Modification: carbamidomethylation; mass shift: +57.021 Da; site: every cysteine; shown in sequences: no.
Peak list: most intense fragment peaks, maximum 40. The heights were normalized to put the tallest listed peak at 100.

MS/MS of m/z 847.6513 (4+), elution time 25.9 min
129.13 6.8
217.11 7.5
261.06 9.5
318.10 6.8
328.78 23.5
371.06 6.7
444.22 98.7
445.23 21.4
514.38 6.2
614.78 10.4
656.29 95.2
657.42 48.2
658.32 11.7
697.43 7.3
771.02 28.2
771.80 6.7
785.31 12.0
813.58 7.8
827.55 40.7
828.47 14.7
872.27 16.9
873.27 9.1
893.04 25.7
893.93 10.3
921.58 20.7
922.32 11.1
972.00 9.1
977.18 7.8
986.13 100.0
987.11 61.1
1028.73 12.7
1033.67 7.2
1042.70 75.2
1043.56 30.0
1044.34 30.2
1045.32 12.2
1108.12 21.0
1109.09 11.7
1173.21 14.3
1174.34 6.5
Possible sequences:
1) KLSTLGPHYHQMFIMGELMEGDSEPDPTAR - confident, 99%
PTMs: none
Molecular formula: C147H227N39O47S3
Error: +0.8 ppm
Intensity explained: 74%
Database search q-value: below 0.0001
Source protein: Integrator complex subunit 5 (omd, Q9VFS6)
Organism: Drosophila melanogaster
Measured neutral mass: 3386.576 Da
Order not shown by the fragments: K1-F13, G21-D22, P25-D26, P27-R30
Annotated peaks:
444.22 → y4
656.29 → y6
328.78 → y6++
785.31 → y7
872.27 → y8
1044.34 → y10
1173.21 → y11
771.02 → b13++
827.55 → b14++
893.04 → b15++
921.58 → b16++
614.78 → b16+++
986.13 → b17++
1042.70 → b18++
1108.12 → b19++
1033.67 → b18-H2O++
445.23 → y4 13C
657.42 → y6 13C
873.27 → y8 13C
1045.32 → y10 13C
1174.34 → y11 13C

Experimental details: Species in the dataset: Drosophila melanogaster and Homo sapiens. Sample conditions: strain: S2. Cleavage enzyme: trypsin. The experiment used Orbitrap Fusion as its mass spectrometer. The fragment scans are low resolution (about ±0.5 m/z).